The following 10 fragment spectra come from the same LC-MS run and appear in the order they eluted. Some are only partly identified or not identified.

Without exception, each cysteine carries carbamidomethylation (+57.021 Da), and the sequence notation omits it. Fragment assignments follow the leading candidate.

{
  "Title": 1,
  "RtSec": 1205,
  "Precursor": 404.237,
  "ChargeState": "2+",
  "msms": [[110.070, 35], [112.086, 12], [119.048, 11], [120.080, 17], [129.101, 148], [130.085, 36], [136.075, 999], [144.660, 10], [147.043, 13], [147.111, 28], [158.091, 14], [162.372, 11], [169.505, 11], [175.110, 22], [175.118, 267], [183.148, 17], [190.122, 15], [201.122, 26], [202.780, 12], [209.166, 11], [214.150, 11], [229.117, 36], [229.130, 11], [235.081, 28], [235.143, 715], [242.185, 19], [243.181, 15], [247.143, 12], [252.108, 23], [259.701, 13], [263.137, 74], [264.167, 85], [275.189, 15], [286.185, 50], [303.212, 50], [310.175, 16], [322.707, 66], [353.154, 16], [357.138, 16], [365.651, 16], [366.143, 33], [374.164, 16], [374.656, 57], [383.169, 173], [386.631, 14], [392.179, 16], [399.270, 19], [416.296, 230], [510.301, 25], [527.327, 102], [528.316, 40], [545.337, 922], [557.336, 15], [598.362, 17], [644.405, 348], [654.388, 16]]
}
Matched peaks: -
Interpretation: not identified
Neutral mass: 806.459 Da

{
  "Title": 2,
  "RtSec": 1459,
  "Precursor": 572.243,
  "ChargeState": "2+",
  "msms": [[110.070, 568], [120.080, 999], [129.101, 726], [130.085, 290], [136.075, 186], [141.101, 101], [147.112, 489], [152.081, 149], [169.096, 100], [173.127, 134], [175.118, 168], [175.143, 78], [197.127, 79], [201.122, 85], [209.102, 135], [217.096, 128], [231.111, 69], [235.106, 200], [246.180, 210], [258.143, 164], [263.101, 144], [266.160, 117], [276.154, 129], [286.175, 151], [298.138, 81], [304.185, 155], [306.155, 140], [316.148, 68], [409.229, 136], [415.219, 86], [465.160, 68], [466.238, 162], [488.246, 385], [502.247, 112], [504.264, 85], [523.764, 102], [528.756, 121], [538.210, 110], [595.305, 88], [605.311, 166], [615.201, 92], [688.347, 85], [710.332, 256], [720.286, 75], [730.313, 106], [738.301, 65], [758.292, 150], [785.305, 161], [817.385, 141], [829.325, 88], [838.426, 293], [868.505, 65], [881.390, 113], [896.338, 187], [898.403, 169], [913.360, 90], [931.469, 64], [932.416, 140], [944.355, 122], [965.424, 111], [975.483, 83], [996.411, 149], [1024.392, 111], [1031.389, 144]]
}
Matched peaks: -
Interpretation: unknown
Neutral mass: 1142.471 Da

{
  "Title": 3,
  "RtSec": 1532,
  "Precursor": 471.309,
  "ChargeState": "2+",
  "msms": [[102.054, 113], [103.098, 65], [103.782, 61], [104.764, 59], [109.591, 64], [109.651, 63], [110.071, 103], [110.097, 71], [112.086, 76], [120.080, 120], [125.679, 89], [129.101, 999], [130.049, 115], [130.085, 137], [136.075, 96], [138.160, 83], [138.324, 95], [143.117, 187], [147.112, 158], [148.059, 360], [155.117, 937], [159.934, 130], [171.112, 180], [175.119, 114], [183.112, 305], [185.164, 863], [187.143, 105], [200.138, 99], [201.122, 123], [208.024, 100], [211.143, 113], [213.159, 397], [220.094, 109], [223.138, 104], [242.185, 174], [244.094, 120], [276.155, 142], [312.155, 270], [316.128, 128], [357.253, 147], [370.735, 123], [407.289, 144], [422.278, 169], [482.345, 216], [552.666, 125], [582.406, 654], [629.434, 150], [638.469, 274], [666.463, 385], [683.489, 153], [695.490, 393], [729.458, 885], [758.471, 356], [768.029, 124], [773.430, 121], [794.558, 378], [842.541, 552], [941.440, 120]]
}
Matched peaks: -
Interpretation: not identified
Neutral mass: 940.603 Da

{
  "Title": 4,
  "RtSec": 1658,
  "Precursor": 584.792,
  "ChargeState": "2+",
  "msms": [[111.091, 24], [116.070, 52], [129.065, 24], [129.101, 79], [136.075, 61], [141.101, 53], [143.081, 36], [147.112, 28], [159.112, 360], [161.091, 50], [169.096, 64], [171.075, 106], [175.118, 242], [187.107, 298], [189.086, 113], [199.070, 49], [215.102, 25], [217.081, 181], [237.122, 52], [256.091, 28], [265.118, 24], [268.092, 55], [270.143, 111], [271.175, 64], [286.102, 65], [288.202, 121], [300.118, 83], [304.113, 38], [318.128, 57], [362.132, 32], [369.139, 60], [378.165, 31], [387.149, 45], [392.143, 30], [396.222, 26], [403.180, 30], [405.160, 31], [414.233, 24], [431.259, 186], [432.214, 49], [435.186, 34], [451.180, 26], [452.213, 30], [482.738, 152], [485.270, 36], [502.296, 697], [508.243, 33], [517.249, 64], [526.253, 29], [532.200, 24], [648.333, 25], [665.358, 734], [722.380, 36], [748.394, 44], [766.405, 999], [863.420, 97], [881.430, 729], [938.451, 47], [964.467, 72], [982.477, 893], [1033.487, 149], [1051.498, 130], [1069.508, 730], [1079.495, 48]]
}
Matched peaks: -
Interpretation: none found
Neutral mass: 1167.569 Da

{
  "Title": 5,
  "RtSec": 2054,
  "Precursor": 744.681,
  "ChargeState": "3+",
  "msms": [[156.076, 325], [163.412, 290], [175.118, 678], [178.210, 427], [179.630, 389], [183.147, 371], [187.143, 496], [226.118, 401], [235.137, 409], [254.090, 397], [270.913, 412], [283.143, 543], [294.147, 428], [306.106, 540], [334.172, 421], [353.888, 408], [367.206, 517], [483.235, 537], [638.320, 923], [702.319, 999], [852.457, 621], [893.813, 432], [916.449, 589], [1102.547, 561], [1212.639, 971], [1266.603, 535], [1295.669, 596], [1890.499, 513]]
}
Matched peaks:
| m/z | ion |
|---|---|
| 294.147 | y2 +M(+15.99)K |
| 702.319 | y6 |
| 916.449 | y8 +TI |
| 1102.547 | y10 +SV |
| 334.172 | b3 +LGY |
| 367.206 | y3-CH4SO |
| 638.320 | y6-CH4SO |
| 852.457 | y8-CH4SO |
Interpretation: LGYFFSDHYSVTIGVDHM(+15.99)K [good, 90%]
Elemental formula: C103H146N24O30S
Source protein: Outermembrane protein (Fjoh_3514, A5FE38)
Organism: Flavobacterium johnsoniae
Neutral mass: 2231.021 Da

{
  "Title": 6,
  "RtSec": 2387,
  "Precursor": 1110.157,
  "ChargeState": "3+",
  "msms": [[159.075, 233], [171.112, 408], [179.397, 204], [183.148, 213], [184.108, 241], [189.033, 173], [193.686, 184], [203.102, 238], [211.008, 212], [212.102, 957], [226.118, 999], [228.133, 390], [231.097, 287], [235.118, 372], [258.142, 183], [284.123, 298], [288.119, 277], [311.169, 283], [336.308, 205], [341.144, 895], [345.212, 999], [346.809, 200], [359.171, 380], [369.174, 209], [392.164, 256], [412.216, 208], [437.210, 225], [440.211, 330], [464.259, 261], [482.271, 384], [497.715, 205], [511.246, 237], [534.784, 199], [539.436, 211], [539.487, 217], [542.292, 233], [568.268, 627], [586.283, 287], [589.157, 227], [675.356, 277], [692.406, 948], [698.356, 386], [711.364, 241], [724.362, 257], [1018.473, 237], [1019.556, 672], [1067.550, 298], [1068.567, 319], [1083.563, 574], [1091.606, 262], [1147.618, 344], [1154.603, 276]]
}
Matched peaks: -
Interpretation: no reliable match
Neutral mass: 3327.449 Da

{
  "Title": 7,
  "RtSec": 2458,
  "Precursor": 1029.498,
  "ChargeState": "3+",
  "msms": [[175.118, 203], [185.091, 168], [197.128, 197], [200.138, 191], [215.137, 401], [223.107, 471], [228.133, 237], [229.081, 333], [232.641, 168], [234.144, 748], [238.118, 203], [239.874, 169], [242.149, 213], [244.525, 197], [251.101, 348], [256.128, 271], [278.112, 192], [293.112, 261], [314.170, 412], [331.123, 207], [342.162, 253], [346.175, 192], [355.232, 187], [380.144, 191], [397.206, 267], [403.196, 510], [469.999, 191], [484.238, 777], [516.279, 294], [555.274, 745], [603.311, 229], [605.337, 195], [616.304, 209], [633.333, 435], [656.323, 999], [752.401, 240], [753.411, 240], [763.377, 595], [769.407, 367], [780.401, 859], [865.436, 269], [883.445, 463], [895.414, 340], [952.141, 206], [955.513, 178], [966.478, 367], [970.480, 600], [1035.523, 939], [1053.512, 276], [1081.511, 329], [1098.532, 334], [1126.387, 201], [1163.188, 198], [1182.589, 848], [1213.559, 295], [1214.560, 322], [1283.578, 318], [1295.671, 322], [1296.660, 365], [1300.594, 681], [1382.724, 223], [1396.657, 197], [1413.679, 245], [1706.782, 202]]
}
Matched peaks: -
Interpretation: unassigned
Neutral mass: 3085.472 Da

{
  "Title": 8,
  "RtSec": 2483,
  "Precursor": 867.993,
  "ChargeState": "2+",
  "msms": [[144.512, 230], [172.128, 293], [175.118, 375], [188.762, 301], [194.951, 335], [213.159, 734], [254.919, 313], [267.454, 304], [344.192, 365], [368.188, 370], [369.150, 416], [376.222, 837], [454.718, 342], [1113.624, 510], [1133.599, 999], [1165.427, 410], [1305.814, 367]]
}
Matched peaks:
| m/z | ion |
|---|---|
| 175.118 | y1 +R |
| 1133.599 | y9 |
| 213.159 | b2 +LV |
| 376.222 | b3 +Y |
Interpretation: LVYLINYQNVILNR [fair, 65%]; alternatively other [speculative, 35%]
Neutral mass: 1733.971 Da

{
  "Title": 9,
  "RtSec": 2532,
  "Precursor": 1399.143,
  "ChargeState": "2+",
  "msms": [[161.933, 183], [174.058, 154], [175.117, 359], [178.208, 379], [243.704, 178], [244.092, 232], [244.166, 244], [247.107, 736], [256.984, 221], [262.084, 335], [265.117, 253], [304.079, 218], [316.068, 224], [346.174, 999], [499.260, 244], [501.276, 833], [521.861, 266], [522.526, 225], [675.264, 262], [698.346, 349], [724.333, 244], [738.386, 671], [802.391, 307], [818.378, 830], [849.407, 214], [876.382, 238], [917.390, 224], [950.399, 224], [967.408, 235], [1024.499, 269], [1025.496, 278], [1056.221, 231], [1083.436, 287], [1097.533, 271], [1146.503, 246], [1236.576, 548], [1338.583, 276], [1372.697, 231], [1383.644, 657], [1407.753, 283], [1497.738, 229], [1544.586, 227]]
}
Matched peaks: -
Interpretation: none found
Neutral mass: 2796.271 Da

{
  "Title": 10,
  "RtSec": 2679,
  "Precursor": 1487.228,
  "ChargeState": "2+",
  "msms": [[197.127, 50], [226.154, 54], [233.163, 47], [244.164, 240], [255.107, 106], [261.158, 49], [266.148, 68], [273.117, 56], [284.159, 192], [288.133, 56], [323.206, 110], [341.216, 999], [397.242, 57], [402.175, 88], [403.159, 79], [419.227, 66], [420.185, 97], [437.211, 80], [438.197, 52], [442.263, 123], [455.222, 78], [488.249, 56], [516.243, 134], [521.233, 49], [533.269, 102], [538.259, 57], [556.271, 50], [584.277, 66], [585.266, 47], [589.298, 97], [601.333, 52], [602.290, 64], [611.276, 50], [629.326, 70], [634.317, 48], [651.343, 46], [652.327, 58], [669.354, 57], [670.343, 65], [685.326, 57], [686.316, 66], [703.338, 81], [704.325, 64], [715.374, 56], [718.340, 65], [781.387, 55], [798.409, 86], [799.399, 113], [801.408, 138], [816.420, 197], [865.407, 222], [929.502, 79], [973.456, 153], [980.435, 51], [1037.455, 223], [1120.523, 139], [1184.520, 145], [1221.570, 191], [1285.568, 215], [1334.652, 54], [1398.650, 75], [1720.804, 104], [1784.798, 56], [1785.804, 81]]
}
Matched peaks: -
Interpretation: no reliable match
Neutral mass: 2972.441 Da

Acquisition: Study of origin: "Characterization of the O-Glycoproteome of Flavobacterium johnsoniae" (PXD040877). Source species: Flavobacterium johnsoniae UW101. Conditions of this sample: strain: UW101; material: soluble fraction; extract: SDS-PAGE gel bands, trypsin digest. Proteins were subjected to digestion with trypsin. Recorded on Orbitrap Fusion Lumos.